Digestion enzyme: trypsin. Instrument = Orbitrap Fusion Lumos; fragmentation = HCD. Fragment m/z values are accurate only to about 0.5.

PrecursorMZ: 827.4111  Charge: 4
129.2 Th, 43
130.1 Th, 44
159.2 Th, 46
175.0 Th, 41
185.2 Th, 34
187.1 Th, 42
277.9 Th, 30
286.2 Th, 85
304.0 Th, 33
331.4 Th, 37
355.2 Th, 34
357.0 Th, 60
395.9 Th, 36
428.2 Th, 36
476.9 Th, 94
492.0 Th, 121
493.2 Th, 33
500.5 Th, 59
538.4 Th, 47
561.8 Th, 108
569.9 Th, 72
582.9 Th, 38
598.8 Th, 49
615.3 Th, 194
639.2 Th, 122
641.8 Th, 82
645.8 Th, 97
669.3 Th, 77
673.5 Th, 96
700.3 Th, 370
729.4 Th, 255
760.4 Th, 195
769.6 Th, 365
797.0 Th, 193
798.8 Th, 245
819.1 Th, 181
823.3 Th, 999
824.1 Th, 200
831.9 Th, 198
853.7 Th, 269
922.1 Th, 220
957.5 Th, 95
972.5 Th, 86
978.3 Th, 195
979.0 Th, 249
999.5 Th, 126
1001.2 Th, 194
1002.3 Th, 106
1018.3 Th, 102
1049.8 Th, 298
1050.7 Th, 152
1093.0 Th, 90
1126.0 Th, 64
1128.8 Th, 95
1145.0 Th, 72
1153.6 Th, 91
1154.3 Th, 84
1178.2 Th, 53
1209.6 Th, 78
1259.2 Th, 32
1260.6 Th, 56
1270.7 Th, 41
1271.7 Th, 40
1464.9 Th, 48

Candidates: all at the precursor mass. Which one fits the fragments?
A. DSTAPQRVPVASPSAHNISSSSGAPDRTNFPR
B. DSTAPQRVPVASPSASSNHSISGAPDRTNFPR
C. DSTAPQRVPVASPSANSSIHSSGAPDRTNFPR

A
Matched b and y ions by option: 24 for A, 21 for B and 21 for C.

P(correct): 98%
Fragment annotation: b2-H2O at 185.2, b3-H2O at 286.2, b3 at 304.0, b4-H2O at 357.0, y6(2+) at 395.9, b8(2+) at 428.2, b9(2+) at 476.9, b11(2+) at 561.8, y17(3+) at 615.3, y20(3+) at 700.3, y21(3+) at 729.4, precursor-H2O(4+) at 823.3, y16(2+) at 853.7, y17(2+) at 922.1, y18(2+) at 957.5, y28(3+) at 978.3, y19(2+) at 1001.2, y20(2+) at 1049.8, y21(2+) at 1093.0, y22(2+) at 1128.8, y23(2+) at 1178.2, b12 at 1209.6, b26(2+) at 1259.2, b15 at 1464.9